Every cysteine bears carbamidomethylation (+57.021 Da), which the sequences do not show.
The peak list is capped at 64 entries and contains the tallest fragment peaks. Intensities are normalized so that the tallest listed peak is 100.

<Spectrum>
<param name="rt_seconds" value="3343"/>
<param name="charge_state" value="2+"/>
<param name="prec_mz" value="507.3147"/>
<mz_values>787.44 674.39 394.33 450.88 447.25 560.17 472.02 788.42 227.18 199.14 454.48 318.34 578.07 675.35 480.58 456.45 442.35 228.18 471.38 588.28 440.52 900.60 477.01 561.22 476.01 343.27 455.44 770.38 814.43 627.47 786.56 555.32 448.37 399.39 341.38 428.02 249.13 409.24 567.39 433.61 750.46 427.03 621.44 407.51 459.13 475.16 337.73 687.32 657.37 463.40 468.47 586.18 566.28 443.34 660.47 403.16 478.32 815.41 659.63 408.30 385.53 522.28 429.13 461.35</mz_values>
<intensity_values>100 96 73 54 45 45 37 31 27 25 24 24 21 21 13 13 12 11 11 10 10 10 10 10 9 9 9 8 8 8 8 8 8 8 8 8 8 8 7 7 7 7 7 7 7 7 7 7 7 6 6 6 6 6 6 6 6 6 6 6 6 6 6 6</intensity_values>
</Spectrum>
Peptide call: ILLNIEHR(+6) [confident]
Chemical formula: C39[13C]6H78N14O12; Calculated monoisotopic mass: 1012.6125 Da; Matched intensity: 58%
Ions assigned:
318.34: y2
447.25: y3
560.17: y4
674.39: y5
337.73: y5^2
787.44: y6
394.33: y6^2
900.60: y7
450.88: y7^2
227.18: b2
567.39: b5
657.37: y5-NH3
199.14: a2
448.37: y3 13C
561.22: y4 13C
675.35: y5 13C
788.42: y6 13C

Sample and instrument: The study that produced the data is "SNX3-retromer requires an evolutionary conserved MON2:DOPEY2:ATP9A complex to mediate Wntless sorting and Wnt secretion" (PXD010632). The material is from Homo sapiens. Experimental condition: strain: RPE-1; material: cell lysate; extract: GFP nanotrap immunoprecipitation; silac channels: GFP (light), GFP-SNX3 (medium), GFP-SNX12 (heavy). Peptides were produced with trypsin as the protease. Which instrument and fragmentation? LTQ Orbitrap Velos and CID. Fragment tolerance: 0.5 m/z.